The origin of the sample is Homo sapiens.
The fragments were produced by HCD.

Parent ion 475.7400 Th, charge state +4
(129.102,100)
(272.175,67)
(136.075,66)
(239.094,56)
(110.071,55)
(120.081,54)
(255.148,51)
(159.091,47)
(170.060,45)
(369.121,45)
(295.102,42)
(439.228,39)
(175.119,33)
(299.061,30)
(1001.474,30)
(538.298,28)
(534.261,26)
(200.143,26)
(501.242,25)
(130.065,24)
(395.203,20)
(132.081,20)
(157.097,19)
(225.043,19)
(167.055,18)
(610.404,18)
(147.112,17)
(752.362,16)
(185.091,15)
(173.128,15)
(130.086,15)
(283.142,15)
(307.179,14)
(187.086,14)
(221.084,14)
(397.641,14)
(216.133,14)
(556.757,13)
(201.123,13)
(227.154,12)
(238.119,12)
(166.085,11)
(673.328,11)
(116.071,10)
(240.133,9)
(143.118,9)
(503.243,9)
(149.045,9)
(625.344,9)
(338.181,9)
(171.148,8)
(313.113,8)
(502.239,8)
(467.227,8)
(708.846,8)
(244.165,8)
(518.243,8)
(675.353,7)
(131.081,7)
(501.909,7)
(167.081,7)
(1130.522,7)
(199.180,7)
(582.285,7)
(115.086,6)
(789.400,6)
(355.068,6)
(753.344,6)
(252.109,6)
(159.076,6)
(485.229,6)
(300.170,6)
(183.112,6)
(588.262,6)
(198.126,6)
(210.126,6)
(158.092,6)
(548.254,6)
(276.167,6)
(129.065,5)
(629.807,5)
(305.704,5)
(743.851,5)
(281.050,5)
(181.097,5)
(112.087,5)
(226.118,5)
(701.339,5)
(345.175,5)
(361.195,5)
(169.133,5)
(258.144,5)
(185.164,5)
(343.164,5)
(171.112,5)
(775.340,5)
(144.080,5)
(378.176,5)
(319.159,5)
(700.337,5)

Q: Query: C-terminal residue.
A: R, arginine.

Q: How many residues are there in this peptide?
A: Residues: 16.

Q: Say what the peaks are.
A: 175.119 y(1) +R; 276.167 y(2) +T; 439.228 y(3) +Y; 538.298 y(4) +V; 675.353 y(5) +H; 338.181 y(5)^2; 789.400 y(6) +N; 395.203 y(6)^2; 1001.474 y(8) +PD; 501.242 y(8)^2; 1130.522 y(9) +E; 629.807 y(10)^2 +K; 673.328 y(11)^2 +S; 708.846 y(12)^2 +A; 752.362 y(13)^2 +S; 501.909 y(13)^3; 534.261 y(14)^3 +P; 300.170 b(2) +WL; 158.092 y(1)-NH3; 556.757 y(9)-H2O^2; 700.337 y(12)-NH3^2; 743.851 y(13)-NH3^2; 272.175 a(2); 345.175 int. SKE; 110.071 imm(H); 112.087 imm(R-NH3); 136.075 imm(Y); 159.091 imm(W); 502.239 y(13)^3 13C

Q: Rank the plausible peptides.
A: WLPSASKEPDNHVYTR 99%